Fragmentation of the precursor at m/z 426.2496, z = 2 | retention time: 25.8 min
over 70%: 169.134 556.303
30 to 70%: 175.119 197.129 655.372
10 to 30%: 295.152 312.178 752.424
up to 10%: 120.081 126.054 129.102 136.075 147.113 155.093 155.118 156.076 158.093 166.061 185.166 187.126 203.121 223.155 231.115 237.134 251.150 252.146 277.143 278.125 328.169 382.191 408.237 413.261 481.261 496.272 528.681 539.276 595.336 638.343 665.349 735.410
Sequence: VPVMLHR
Reliability: very high, 99%
Chemical formula: C38H66N12O8S
Theoretical neutral mass: 850.4847 Da
Precursor mass error: -0.1 ppm
Protein match: Threonine--tRNA ligase (thrS, B4ETK6)
Position in protein: 506-512
Measured neutral mass: 850.485 Da
Residues the ladder does not order: M4-L5
Peak identities: y1-NH3 at 158.093; a2 at 169.134; y1 at 175.119; b2 at 197.129; int VM-CO at 203.121; int LH-CO at 223.155; int VM at 231.115; int LH at 251.150; y2-NH3 at 295.152; y2 at 312.178; int PVM at 328.169; int MLH at 382.191; y3-NH3 at 408.237; int VMLH at 481.261; y4-NH3 at 539.276; y4 at 556.303; y5-NH3 at 638.343; y5 at 655.372; y6 at 752.424

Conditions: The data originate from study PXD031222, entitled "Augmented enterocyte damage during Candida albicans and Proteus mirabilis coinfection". Species listed for the study: Candida albicans and Proteus mirabilis HI4320. Experimental condition: strain: HI4320; medium: KBM cell culture medium; treatment: none (unconditioned medium); time: 5 h. The peptides come from proteins digested with trypsin. The instrument in this experiment was Q Exactive HF.